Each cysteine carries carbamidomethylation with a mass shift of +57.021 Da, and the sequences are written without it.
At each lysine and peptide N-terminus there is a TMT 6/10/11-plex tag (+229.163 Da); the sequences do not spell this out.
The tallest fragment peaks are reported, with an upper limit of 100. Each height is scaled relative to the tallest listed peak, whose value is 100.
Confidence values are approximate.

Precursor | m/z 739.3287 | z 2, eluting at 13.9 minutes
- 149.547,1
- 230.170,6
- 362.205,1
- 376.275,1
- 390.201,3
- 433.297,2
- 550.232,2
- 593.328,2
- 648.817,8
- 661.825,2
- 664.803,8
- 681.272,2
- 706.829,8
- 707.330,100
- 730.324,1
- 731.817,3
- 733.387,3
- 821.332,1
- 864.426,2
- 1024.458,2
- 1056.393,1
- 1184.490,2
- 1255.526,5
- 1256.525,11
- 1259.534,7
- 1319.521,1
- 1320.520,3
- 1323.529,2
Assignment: CCMGM[Oxidation]CGK 85%; alternatively something else 15%
PTMs: oxidation on M5
Elemental formula: C51[13C]8H102N14[15N]2O17S5
Theoretical neutral mass: 1476.6422 Da
Mass error: +0.5 ppm
Intensity explained: 67%
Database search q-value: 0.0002
Protein: Antileukoproteinase (SLPI, P03973)
Neutral mass: 1476.643 Da
Annotated peaks: 230.17 cleaved tag; 362.21 a1; 376.28 y1; 390.20 b1; 433.30 y2; 550.23 b2; 593.33 y3; 681.27 b3; 707.33 parent-CH4SO²⁺; 730.32 parent-H2O²⁺; 733.39 y5-CH4SO; 821.33 b5-CH4SO; 864.43 y6-CH4SO; 1024.46 y7-CH4SO

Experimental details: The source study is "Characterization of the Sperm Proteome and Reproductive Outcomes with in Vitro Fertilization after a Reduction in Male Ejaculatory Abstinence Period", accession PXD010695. Source species: Homo sapiens. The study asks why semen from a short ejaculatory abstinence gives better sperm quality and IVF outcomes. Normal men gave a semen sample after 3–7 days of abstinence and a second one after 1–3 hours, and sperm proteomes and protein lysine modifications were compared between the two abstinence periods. The peptides result from digestion with trypsin. Mass spectrometer: Orbitrap Fusion. Fragmentation method: HCD.